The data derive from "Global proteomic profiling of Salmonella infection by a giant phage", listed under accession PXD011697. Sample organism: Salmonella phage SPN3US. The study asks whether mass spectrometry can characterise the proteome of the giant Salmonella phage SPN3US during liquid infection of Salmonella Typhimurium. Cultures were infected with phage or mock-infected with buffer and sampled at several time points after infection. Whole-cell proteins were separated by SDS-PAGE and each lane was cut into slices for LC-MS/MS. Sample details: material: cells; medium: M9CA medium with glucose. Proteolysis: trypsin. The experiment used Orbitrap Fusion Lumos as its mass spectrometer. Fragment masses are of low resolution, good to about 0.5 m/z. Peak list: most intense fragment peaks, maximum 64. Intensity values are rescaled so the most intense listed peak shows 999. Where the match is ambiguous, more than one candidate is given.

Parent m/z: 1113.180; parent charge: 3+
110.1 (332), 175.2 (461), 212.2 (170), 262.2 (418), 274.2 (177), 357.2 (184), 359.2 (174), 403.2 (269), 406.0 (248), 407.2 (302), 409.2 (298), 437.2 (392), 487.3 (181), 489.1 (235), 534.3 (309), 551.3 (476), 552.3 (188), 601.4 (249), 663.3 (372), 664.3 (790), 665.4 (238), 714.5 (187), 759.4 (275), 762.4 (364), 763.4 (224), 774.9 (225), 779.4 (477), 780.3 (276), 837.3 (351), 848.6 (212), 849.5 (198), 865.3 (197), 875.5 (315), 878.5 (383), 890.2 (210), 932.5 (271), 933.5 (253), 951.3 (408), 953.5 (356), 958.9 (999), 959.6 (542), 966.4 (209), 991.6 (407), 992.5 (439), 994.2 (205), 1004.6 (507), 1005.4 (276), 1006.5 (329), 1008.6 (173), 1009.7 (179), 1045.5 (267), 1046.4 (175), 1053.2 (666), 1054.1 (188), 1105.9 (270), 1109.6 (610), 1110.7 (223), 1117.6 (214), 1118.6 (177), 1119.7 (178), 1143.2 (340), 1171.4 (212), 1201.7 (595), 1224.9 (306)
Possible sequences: none found